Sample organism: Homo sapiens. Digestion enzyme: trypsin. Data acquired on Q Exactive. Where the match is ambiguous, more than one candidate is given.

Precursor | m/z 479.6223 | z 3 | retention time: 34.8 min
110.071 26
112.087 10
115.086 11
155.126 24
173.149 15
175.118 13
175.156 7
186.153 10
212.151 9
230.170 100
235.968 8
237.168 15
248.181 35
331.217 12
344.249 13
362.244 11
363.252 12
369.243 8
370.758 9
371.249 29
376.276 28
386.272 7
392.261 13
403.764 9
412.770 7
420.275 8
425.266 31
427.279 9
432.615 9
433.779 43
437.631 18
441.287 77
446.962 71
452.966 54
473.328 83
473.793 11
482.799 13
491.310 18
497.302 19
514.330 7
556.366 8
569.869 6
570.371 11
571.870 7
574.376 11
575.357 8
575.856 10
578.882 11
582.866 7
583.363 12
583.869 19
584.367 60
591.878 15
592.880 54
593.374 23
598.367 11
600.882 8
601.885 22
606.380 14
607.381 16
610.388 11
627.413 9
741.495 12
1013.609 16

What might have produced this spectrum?
[TMT6plex]-RQLRT[Phospho]PK[TMT6plex]
Chance of being right: 99%
Alternatives: none

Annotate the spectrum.
R-NH3 immonium (112.087) | cleaved tag (230.170) | y2++ (237.168) | y1 (376.276) | b1 (386.272) | b4++ (392.261) | b5-H3PO4++ (433.779) | precursor-H3PO4+++ (446.962) | y2 (473.328) | b2-NH3 (497.302) | b2 (514.330) | y3-H3PO4 (556.366) | b3-NH3 (610.388) | b3 (627.413)

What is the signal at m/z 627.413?
What appears at m/z 627.413 is b3, namely the first 3 residues (RQL), charge 1+.

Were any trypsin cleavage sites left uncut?
2 altogether: after R1 and R4.

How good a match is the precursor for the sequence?
Calculation gives m/z 479.6216, hence an error of +1.4 ppm.